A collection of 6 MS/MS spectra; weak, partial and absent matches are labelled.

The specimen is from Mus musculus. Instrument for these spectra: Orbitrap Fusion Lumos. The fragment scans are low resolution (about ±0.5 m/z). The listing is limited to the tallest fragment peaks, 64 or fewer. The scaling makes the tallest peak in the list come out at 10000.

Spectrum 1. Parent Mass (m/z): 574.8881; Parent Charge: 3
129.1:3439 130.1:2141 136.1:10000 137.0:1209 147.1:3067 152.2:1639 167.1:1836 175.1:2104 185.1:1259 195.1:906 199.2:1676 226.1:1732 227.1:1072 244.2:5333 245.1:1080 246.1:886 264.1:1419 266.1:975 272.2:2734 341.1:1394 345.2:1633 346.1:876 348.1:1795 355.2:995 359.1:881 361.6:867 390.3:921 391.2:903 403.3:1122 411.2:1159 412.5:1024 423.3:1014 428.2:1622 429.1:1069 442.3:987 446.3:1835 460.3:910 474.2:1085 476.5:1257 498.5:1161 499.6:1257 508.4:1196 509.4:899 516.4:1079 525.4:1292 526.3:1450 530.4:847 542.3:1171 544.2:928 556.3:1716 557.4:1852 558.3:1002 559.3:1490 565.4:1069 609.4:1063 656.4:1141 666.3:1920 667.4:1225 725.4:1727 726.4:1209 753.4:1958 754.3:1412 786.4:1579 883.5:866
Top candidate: GADNDGSGS(ph)ESGYTTPK
Match confidence: 0.60
Runners-up: GADNDGS(ph)GSESGYTTPK, 0.35
Positional isomers that this scan does not fully resolve.
Explained peaks, taking the likeliest candidate: 136.1 -> Imm-Y; 244.2 -> y2; 129.1 -> b2; 147.1 -> y1; 753.4 -> y7; 666.3 -> y6; 446.3 -> y4; 226.1 -> b3-18 or y2-18; 345.2 -> y3; 341.1 -> b4-17; 525.4 -> y9^2; 542.3 -> p-98^3; 609.4 -> y5

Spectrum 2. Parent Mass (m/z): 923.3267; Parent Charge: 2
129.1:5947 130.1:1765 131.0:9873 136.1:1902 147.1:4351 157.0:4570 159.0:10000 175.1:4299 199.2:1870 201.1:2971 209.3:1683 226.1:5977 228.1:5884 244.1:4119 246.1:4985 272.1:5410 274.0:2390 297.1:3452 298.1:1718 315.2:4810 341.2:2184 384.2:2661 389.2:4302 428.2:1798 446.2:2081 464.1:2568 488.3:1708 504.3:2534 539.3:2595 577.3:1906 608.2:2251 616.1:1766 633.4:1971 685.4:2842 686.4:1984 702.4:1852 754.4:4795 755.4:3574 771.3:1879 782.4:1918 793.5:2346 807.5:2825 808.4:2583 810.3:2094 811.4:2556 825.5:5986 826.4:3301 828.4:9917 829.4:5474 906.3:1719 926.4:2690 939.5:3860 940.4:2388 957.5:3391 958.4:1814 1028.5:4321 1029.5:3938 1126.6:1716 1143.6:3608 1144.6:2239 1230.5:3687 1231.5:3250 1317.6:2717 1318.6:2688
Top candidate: SASSSSDAEGS(ph)S(ph)EDNKK
Match confidence: 0.30
Runners-up: SASS(ph)SSDAEGSS(ph)EDNKK, 0.20; SASSSS(ph)DAEGSS(ph)EDNKK, 0.15; SASSS(ph)SDAEGSS(ph)EDNKK, 0.10
Positional isomers that this scan does not fully resolve.
Explained peaks, taking the likeliest candidate: 159.0 -> b2; 131.0 -> a2; 129.1 -> y1-18; 228.1 -> b3-18; 246.1 -> b3; 315.2 -> b4-18; 147.1 -> y1; 389.2 -> y3; 926.4 -> y8-98; 504.3 -> y4; 633.4 -> y5; 577.3 -> y9^2; 702.4 -> y6-98; 1126.6 -> y10-98

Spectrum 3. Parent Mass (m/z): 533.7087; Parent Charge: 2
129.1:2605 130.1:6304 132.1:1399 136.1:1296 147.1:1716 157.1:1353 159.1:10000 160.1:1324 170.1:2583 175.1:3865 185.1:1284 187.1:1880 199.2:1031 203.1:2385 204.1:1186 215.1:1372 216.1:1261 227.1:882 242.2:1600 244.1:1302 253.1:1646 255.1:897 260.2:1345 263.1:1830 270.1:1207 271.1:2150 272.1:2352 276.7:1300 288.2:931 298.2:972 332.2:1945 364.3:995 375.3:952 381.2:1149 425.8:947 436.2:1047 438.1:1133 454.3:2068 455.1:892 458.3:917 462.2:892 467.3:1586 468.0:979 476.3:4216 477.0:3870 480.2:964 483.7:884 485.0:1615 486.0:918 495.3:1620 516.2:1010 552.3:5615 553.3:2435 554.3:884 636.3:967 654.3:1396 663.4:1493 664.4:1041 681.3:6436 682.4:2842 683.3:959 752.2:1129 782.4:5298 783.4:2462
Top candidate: WTEGGGHS(ph)R
Match confidence: 0.99
Explained peaks: 681.3 -> y7-98; 552.3 -> y6-98; 782.4 -> y8-98; 175.1 -> y1; 682.4 -> y7-98 13C; 783.4 -> y8-98 13C; 553.3 -> y6-98 13C; 495.3 -> y5-98; 485.0 -> p-98^2; 157.1 -> y1-18; 260.2 -> a2; 244.1 -> y2-98; 270.1 -> b2-18; 381.2 -> y3-98; 288.2 -> b2; 462.2 -> y3-17

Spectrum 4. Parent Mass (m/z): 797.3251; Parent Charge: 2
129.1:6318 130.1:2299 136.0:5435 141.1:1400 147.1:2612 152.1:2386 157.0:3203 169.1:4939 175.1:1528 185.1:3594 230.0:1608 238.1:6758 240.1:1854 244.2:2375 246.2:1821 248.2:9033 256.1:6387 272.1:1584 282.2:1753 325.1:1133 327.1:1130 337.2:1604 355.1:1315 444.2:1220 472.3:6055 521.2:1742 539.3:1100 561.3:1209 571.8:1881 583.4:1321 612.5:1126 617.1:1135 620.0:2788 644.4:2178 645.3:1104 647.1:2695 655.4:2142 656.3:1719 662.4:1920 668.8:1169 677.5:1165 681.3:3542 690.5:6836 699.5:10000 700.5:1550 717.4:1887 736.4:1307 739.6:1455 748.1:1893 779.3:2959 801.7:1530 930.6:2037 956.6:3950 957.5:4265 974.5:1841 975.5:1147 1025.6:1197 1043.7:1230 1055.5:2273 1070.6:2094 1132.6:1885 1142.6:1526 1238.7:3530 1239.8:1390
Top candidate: SPAVS(ph)PSKTS(ph)EDTK
Match confidence: 0.65
Runners-up: SPAVS(ph)PSKT(ph)SEDTK, 0.20; SPAVSPS(ph)KTS(ph)EDTK, 0.05
Positional isomers that this scan does not fully resolve.
Explained peaks, taking the likeliest candidate: 248.2 -> y2; 238.1 -> b3-18; 256.1 -> b3; 129.1 -> y1-18; 185.1 -> b2; 157.0 -> a2; 147.1 -> y1; 1055.5 -> y9-17; 662.4 -> y6-98; 974.5 -> y9-98; 521.2 -> b6-98; 337.2 -> b4-18; 355.1 -> b4; 736.4 -> b8-98; 561.3 -> y5-98; 327.1 -> a4

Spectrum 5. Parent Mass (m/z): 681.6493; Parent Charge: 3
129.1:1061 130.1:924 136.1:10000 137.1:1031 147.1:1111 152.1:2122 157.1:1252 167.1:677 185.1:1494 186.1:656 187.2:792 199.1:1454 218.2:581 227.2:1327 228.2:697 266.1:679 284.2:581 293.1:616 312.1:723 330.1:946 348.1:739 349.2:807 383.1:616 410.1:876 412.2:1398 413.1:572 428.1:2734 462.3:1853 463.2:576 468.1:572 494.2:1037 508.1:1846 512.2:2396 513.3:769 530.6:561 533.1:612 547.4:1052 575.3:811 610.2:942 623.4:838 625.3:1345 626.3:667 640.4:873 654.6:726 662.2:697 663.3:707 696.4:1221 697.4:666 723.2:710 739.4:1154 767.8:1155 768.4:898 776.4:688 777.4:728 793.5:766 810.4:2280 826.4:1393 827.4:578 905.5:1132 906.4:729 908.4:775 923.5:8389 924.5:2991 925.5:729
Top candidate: S(ph)PTDEIANLVPSVQYSDK
Match confidence: 0.60
Runners-up: SPT(ph)DEIANLVPSVQYSDK, 0.35
Positional isomers that this scan does not fully resolve.
Explained peaks, taking the likeliest candidate: 136.1 -> Imm-Y; 923.5 -> y8; 924.5 -> y8 13C; 512.2 -> y4 or b5-98; 810.4 -> b8-98; 462.3 -> b9-98^2 or y8^2; 826.4 -> y7; 625.3 -> b6-98 or y11^2; 696.4 -> b7-98; 739.4 -> y6; 905.5 -> y8-18; 147.1 -> y1; 129.1 -> y1-18; 494.2 -> y4-18; 610.2 -> b5; 640.4 -> y5; 349.2 -> y3; 908.4 -> b8; 348.1 -> b3-18; 723.2 -> b6; 167.1 -> b2-98; 697.4 -> b7-98 13C; 383.1 -> b4-98; 827.4 -> y7 13C

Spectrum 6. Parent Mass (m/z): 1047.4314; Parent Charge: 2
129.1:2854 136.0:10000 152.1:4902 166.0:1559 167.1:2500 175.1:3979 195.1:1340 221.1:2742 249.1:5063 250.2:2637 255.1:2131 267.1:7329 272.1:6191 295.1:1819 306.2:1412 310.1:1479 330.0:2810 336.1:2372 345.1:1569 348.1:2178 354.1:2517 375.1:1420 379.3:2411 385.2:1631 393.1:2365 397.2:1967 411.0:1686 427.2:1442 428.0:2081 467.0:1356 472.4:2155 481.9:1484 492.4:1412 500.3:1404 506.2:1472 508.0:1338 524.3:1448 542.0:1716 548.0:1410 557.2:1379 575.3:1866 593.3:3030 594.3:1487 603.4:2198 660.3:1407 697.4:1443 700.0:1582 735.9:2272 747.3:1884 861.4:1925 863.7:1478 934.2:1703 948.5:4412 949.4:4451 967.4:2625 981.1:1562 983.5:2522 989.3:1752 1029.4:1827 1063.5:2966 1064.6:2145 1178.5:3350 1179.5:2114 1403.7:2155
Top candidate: EHSGLS(ph)PQDDSNSGMSIPR
Match confidence: 0.99
Explained peaks: 267.1 -> b2; 272.1 -> y2; 249.1 -> b2-18; 948.5 -> y9; 175.1 -> y1; 1178.5 -> y11; 593.3 -> b6-98; 1063.5 -> y10; 354.1 -> b3; 336.1 -> b3-18; 393.1 -> b4-18; 603.4 -> y5; 472.4 -> y4; 1403.7 -> y13; 1064.6 -> y10 13C; 1179.5 -> y11 13C; 861.4 -> y8; 747.3 -> y7; 411.0 -> b4; 385.2 -> y3; 594.3 -> b6-98 13C; 506.2 -> b5-18; 524.3 -> b5; 697.4 -> b14-98^2; 660.3 -> y6